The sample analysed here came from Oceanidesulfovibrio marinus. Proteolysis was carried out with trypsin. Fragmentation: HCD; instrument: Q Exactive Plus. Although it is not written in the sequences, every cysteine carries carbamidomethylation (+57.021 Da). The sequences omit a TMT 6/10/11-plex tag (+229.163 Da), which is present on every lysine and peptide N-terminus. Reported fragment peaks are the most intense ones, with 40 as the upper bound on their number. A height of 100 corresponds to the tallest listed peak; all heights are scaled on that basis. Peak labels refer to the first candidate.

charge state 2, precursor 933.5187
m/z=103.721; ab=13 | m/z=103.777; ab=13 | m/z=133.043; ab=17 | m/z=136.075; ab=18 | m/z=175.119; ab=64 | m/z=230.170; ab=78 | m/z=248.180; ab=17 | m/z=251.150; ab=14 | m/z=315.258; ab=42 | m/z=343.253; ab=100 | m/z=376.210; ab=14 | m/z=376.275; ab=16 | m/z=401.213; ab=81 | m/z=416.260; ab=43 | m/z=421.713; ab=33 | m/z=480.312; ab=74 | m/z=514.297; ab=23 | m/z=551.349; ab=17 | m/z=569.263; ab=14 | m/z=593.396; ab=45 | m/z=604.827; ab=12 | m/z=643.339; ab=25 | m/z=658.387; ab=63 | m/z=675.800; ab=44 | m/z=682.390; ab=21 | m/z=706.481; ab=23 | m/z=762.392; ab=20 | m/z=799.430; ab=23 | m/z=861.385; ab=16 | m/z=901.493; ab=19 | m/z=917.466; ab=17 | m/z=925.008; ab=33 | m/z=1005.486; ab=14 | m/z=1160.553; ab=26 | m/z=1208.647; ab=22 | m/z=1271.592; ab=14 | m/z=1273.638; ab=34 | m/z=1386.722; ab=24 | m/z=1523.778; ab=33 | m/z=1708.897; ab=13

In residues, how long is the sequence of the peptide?
Length: 15 residues.

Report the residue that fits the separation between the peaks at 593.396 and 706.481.
The residue matching the gap of 113.085 is leucine or isoleucine (L/I), residue mass 113.084.

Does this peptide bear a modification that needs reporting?
No, none.

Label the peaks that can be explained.
175.12 y1 +R; 416.26 y4 +GAL; 658.39 y6 +LE; 917.47 y9 +SGD; 1160.55 y11 +NE; 1273.64 y12 +L; 1386.72 y13 +L; 1523.78 y14 +H; 762.39 y14^2; 343.25 b1 +I; 480.31 b2 +H; 593.40 b3 +L; 706.48 b4 +L; 1208.65 b9; 604.83 b9^2; 315.26 a1; 925.01 p-NH3^2; 251.15 internal HL; 230.17 whole tag

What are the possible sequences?
IHLLNESGDLEGALR
Match confidence: near certain, 99%

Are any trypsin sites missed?
No missed sites.

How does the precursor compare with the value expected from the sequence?
Calculated m/z 933.5178 implies an error of +1.0 ppm.

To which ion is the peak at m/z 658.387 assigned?
m/z 658.387 is assigned as y6, that is, the last 6 residues (LEGALR), charge 1+.